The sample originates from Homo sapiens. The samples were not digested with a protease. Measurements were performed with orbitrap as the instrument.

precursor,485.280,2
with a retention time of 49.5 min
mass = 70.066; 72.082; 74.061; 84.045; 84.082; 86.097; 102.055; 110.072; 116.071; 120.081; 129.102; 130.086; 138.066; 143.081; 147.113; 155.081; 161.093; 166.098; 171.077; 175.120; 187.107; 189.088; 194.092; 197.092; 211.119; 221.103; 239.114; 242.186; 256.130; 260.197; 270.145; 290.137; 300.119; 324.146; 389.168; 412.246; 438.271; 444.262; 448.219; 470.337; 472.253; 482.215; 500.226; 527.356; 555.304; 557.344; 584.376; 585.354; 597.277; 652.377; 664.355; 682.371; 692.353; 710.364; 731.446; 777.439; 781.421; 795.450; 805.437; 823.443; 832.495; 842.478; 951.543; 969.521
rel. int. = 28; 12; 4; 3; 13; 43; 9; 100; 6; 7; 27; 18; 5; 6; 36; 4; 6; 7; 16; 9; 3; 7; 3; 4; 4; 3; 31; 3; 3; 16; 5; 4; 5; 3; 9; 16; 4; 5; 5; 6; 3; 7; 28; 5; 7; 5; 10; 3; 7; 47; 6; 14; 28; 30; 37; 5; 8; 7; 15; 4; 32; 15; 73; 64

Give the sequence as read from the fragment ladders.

The neutral mass calculated from the precursor m/z 485.280 and charge 2+ is 968.545 Da.

y ladder from the C-terminus, baseline water + proton = 19.018:
y1 147.113: +128.095 = K
y2 260.197: +113.084 = L/I
y4 470.337: +210.140 = a mass that would fit L/I + P
y5 527.356: +57.019 = G
y6 584.376: +57.020 = G
y7 731.446: +147.070 = F
y8 832.495: +101.049 = T
Subtract the last y ion from the whole peptide (MH+): 137.06 = H

b series from the N-terminal end, starting value H+ (1.007):
b2 239.114: +238.107 = a mass that would fit H + T
b ion 500.226: +261.112 = a mass that would fit F + N
b ion 597.277: +97.051 = P
b ion 710.364: +113.087 = L/I
b ion 823.443: +113.079 = L/I
End of the b ladder to MH+ - H2O: 128.10 = K

HTFGGPLLK, calculated mass 968.544 Da, is the peptide that was matched. The masses do not tell L from I, so that choice is not read from the ladders.

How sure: firm, 99%
Fragment ions: 70.066 -> imm P, 74.061 -> imm T, 84.082 -> imm K-NH3, 86.097 -> imm L/I, 110.072 -> imm H, 120.081 -> imm F, 129.102 -> y1-H2O, 130.086 -> y1-NH3, 147.113 -> y1, 155.081 -> internal-GP, 211.119 -> a2, 221.103 -> b2-H2O, 239.114 -> b2, 242.186 -> y2-H2O, 260.197 -> y2, 290.137 -> b6-H2O++, 470.337 -> y4, 482.215 -> b5-H2O, 500.226 -> b5, 527.356 -> y5, 584.376 -> y6, 597.277 -> b6, 682.371 -> a7, 692.353 -> b7-H2O, 710.364 -> b7, 731.446 -> y7, 795.450 -> a8, 805.437 -> b8-H2O, 823.443 -> b8, 832.495 -> y8